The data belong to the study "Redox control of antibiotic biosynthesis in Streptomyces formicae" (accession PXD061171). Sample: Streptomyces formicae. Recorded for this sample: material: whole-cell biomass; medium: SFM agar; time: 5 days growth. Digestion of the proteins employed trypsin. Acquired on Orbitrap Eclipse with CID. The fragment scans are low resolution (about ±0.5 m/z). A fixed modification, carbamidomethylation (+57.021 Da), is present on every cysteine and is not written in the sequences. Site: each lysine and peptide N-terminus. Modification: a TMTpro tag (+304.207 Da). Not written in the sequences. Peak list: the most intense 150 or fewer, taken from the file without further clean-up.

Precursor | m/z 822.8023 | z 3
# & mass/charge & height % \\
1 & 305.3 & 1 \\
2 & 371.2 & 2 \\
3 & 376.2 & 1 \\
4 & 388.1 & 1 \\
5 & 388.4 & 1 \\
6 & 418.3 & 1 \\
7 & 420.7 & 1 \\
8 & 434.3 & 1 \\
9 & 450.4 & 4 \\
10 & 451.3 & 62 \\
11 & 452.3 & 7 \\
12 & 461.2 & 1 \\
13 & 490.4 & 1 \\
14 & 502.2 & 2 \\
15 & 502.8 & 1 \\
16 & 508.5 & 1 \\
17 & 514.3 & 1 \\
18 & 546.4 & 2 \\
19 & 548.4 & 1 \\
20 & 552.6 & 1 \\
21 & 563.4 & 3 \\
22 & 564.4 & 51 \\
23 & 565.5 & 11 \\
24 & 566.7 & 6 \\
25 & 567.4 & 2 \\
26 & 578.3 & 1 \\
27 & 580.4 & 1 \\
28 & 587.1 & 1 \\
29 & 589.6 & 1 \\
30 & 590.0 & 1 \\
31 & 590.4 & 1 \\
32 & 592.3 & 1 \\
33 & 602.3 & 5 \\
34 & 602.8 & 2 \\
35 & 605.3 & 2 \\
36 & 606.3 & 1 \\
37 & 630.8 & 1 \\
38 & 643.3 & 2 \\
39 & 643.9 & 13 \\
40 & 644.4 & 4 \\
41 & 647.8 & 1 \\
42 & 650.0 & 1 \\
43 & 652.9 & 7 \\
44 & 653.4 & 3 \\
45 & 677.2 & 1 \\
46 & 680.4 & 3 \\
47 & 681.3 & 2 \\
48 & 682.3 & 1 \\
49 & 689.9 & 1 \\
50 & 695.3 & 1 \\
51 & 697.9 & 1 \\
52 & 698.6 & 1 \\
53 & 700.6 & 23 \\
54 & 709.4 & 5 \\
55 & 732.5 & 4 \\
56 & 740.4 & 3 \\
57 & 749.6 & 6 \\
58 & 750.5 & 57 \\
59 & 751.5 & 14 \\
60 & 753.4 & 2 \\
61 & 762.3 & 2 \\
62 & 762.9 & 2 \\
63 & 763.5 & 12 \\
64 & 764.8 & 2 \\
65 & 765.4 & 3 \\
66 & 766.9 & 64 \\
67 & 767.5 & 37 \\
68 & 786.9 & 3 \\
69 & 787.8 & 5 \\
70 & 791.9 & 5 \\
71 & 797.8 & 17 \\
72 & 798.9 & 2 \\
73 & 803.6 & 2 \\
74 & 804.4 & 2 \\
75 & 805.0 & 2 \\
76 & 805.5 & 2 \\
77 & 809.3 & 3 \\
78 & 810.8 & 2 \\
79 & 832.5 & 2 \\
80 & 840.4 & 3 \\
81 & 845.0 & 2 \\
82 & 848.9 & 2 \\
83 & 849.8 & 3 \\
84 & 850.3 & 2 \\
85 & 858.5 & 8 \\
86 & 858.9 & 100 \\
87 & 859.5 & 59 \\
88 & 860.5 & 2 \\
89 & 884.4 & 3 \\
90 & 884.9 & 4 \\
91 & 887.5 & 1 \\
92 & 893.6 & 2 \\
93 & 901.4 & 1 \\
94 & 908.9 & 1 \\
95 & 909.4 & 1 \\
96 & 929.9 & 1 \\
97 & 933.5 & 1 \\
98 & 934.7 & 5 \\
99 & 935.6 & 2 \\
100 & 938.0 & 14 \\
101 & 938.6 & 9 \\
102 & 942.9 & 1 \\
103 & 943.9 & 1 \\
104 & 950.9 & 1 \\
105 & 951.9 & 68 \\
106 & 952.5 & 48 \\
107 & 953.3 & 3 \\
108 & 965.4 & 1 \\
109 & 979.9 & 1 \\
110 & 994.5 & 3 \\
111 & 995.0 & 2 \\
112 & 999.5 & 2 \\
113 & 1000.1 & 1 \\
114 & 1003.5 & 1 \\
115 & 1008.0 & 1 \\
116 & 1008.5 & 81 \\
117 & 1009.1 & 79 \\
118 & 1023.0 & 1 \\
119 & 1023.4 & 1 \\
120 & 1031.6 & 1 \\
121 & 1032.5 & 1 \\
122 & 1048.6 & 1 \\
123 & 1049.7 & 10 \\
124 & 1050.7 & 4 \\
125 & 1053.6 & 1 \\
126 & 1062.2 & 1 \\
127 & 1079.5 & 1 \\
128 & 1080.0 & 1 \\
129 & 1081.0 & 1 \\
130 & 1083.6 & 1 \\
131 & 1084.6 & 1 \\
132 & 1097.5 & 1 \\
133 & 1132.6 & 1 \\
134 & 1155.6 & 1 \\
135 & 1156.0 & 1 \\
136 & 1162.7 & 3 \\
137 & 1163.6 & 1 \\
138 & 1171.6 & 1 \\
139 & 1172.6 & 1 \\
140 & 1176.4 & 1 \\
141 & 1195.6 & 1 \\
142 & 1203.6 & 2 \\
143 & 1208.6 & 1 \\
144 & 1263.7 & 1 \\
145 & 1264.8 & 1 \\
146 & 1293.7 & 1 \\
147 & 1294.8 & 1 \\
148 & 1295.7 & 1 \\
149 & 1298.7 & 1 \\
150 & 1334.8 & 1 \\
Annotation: 451.3 is y1 +K, 564.4 is y2 +L, 750.5 is y3 +W, 934.7 is y5 +LA, 1049.7 is y6 +D, 1162.7 is y7 +L, 840.4 is b5, 602.3 is b8^2+ +YEA, 652.9 is b9^2+ +T, 709.4 is b10^2+ +L, 766.9 is b11^2+ +D, 858.9 is b13^2+ +LA, 951.9 is b14^2+ +W, 1008.5 is b15^2+ +L, 643.9 is b9-H2O^2+, 700.6 is b10-H2O^2+, 452.3 is y1 isotope, 565.5 is y2 isotope, 751.5 is y3 isotope, 935.6 is y5 isotope, 1050.7 is y6 isotope, 1163.6 is y7 isotope
Peptide: AVEHVYEATLDLAWLK
Estimated probability: 99%
Competing matches: none close
Mods: only the fixed ones | Chemical formula: C103[13C]14H182N22[15N]4O31 | Theoretical neutral mass: 2465.3815 Da | Intensity explained: 56% | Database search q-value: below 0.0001 | Precursor neutral mass: 2465.385 Da